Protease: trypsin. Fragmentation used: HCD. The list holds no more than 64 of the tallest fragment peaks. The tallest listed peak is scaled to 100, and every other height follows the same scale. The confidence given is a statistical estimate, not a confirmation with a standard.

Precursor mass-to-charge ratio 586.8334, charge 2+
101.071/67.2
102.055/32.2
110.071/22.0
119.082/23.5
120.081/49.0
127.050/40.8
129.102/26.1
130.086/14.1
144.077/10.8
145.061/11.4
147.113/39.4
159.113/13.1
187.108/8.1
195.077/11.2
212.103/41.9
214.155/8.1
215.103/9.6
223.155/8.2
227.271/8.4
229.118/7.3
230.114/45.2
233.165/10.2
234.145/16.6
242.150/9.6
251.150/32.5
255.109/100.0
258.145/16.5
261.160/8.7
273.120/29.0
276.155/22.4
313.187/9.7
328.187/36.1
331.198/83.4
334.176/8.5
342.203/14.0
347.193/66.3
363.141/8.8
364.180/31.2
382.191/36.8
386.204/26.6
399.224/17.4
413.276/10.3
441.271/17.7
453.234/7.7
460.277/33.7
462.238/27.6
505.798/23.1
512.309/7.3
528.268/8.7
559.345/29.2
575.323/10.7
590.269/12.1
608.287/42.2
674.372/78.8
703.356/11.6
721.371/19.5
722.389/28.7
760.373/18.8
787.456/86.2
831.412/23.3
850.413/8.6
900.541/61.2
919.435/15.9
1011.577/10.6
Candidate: [Carbamyl]-TQLIDVIAEK
Reliability: fairly high
Modified residues: carbamylation on the N-terminus
Precursor error: +6.3 ppm
Backbone bonds with an ion: 9 of 9
Neutral mass: 1171.652 Da
Order taken from the database: none
Fragment ions: imm Q = 101.07, imm E = 102.06, y_1-18 = 129.10, y_1-17 = 130.09, b_1 = 145.06, y_1 = 147.11, b_2-18 = 255.11, y_2-18 = 258.15, b_2 = 273.12, y_2 = 276.16, int(IDV) = 328.19, int(LID) = 342.20, y_3 = 347.19, b_3 = 386.20, int(DVIA) = 399.22, int(LIDV) = 441.27, y_4 = 460.28, y_9-18^2+ = 505.80, y_5 = 559.35, y_6 = 674.37, y_7 = 787.46, y_8 = 900.54, y_9-17 = 1011.58